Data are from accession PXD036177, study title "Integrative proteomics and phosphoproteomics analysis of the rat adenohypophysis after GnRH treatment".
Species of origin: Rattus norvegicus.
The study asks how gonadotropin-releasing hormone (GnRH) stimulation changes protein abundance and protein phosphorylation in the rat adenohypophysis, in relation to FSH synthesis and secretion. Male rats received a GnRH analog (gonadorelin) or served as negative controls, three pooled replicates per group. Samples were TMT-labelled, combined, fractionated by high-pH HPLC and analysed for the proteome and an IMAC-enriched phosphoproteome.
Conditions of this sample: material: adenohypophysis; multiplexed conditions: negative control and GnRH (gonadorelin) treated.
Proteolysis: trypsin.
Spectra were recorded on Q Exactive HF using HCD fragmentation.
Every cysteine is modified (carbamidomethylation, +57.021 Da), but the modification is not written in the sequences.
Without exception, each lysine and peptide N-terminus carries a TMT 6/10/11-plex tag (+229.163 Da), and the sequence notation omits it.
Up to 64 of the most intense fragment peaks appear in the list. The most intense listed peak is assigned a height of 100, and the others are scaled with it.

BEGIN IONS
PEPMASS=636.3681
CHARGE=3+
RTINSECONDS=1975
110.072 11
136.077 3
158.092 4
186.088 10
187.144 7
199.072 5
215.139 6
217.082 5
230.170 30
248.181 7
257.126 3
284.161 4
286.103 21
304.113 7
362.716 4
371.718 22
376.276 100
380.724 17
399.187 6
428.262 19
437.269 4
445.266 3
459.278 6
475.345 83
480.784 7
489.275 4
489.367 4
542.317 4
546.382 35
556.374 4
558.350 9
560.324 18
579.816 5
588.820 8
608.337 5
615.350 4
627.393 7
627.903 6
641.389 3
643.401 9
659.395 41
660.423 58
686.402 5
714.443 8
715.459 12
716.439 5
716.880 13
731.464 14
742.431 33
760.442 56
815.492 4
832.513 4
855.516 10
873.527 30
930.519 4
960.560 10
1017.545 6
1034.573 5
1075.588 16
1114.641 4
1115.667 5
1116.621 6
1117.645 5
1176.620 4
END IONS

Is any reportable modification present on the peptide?
No, none.

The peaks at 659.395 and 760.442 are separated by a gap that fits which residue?
Measured gap 101.047 versus residue mass 101.048: a match to threonine (T).

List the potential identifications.
TQTVTISDTANAVK - 0.99

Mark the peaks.
int. AN-CO at 158.09, int. AN at 186.09, int. TI-CO at 187.14, int. DT-H2O at 199.07, int. TI at 215.14, int. DT at 217.08, cleaved tag at 230.17, int. ANA at 257.13, int. SDT-H2O at 286.10, int. SDT at 304.11, y1 at 376.28, b2 at 459.28, y2 at 475.35, b3-H2O at 542.32, y3 at 546.38, b3 at 560.32, b4-H2O at 641.39, y4-NH3 at 643.40, b4 at 659.40, y4 at 660.42, y5-NH3 at 714.44, y5 at 731.46, b5-H2O at 742.43, b5 at 760.44, y6-NH3 at 815.49, y6 at 832.51, b6-H2O at 855.52, b6 at 873.53, y7-NH3 at 930.52, b7 at 960.56, y8-NH3 at 1017.55, y8 at 1034.57, b8 at 1075.59